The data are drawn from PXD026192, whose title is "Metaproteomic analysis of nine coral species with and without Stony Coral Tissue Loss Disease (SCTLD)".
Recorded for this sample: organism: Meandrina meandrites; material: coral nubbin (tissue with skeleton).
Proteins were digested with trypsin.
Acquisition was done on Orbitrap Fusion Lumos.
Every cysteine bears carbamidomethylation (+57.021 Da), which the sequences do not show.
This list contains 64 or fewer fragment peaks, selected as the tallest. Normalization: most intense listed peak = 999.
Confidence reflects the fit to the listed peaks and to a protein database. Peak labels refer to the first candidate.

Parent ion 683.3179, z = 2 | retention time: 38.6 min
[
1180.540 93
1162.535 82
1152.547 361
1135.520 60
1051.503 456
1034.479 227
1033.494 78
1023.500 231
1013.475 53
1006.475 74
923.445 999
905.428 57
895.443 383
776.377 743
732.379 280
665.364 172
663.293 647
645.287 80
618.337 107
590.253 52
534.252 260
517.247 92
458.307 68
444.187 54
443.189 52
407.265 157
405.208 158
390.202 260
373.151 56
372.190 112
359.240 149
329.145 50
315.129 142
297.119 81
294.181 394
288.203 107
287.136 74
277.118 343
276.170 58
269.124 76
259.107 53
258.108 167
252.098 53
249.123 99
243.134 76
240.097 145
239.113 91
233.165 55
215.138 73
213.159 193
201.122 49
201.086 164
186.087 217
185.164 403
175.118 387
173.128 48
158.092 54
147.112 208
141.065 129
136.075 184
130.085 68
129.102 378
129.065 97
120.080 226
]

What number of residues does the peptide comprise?
Its length is 12 residues.

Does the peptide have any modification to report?
The answer is no.

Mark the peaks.
120.08 = immonium F, 129.07 = GA internal, 158.09 = a3, 175.12 = y1, 186.09 = b3, 201.09 = AE internal, 215.14 = IE-CO internal, 240.10 = EQ-H2O internal, 243.13 = IE internal, 258.11 = EQ internal, 287.14 = y2-NH3, 297.12 = b4-H2O, 315.13 = b4, 329.15 = AEQ internal, 372.19 = FIE-H2O internal, 390.20 = FIE internal, 405.21 = y3, 443.19 = b5, 517.25 = y8-H2O++, 534.25 = y4, 590.25 = b6, 645.29 = y5-H2O, 663.29 = y5, 776.38 = y6, 905.43 = y7-H2O, 923.45 = y7, 1033.49 = y8-H2O, 1034.48 = y8-NH3, 1051.50 = y8, 1162.54 = y9-H2O, 1180.54 = y9

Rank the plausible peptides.
GGAEQFIEETER
Match confidence: 99%

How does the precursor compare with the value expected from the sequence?
Compared with the calculated m/z (683.3177), the error amounts to +0.3 ppm.

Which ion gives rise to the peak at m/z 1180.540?
m/z 1180.540: y9, the last 9 residues (EQFIEETER), charge 1+.